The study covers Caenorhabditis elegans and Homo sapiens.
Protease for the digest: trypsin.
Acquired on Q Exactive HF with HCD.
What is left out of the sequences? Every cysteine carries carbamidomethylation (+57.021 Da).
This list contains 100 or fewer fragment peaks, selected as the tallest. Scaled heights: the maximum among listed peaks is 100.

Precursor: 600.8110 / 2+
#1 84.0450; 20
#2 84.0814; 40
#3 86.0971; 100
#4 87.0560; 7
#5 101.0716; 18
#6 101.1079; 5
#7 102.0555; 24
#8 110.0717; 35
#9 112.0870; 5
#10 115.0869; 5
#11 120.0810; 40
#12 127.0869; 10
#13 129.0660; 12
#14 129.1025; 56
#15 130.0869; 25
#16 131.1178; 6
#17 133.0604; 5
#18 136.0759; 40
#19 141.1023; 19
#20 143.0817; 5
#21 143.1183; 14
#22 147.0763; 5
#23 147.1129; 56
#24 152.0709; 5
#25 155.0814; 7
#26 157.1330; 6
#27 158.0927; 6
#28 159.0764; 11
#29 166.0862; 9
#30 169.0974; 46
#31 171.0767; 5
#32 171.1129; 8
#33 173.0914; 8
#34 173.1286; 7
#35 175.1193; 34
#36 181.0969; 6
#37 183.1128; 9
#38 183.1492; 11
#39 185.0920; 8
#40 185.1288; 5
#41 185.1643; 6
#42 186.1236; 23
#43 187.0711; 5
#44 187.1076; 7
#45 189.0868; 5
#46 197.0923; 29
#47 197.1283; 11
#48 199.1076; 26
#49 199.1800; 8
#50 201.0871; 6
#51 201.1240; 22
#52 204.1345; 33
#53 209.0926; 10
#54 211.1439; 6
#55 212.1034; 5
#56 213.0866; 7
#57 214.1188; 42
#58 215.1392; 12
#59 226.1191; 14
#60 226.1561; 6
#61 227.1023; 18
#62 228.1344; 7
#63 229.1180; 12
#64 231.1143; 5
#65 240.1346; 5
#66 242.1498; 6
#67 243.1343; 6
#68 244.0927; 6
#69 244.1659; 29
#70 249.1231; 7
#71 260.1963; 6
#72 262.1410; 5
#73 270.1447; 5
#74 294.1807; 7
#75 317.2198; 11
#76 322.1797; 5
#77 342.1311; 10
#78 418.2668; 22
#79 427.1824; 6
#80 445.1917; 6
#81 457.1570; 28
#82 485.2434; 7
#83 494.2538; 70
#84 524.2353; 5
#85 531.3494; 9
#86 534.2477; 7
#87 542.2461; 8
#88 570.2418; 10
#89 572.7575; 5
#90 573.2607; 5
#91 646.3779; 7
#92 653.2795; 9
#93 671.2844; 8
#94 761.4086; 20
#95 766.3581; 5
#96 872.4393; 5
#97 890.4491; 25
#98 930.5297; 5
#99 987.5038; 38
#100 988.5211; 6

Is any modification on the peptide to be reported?
No, none.

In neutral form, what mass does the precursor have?
1199.607 Da, where the mass equals 2 times (m/z − 1.00728).

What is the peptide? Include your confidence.
VNPEDDITLGK, probability 99%

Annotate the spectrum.
ion	m/z
y1	147.1129
y2	204.1345
y3	317.2198
y4	418.2668
y5	531.3494
y6	646.3779
y7	761.4086
y8	890.4491
y9	987.5038
y9(2+)	494.2538
b2	214.1188
y1-H2O	129.1025
y1-NH3	130.0869
y2-NH3	187.1076
y8-H2O	872.4393
y9-H2O(2+)	485.2434
b2-NH3	197.0923
a2	186.1236
PED internal	342.1311
DDIT internal	445.1917
PEDD internal	457.1570
PEDDI internal	570.2418
PEDDIT internal	671.2844
immonium E-H2O	84.0450
immonium K-NH3	84.0814
immonium L/I	86.0971
immonium N	87.0560
immonium K	101.1079
immonium E	102.0555